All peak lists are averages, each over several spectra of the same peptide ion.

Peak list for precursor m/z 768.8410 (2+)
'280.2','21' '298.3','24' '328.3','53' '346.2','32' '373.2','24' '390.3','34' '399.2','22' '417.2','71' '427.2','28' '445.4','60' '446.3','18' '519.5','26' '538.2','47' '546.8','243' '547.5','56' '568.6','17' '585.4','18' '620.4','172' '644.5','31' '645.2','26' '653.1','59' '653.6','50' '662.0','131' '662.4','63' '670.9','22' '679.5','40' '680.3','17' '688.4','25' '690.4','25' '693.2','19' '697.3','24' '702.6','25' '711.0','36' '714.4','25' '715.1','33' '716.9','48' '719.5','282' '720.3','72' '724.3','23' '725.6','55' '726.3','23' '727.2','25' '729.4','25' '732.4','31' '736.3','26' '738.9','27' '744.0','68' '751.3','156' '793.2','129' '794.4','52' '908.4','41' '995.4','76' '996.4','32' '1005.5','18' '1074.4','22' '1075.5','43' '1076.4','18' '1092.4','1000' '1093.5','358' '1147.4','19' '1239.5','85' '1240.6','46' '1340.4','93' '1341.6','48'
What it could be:
#1 VPTFPSDNC[Carbamidomethyl]ETNR | almost certain, 99%
Modified residues: carbamidomethylation on C9
Chemical formula: C63H97N19O24S
Protein's organism: Schizosaccharomyces pombe
Order not shown by the fragments: N8-E10, T11-R13
Peak labels: 280.2: b3-H2O, 298.3: b3, 373.2: y3-NH3, 390.3: y3, 417.2: a4, 427.2: b4-H2O, 445.4: b4, 446.3: b4 isotope, 546.8: y9++, 620.4: y10++, 662.0: y11-H2O++ or y5-NH3, 670.9: y11++, 719.5: y12++, 726.3: b7-H2O, 793.2: y6, 908.4: y7, 995.4: y8, 996.4: y8 isotope, 1074.4: y9-H2O, 1092.4: y9, 1093.5: y9 isotope, 1147.4: b10, 1239.5: y10, 1240.6: y10 isotope, 1340.4: y11, 1341.6: y11 isotope

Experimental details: The sample material stems from Schizosaccharomyces pombe. Fragment ions were generated by CID. Expect fragment mass errors of up to 0.5 m/z.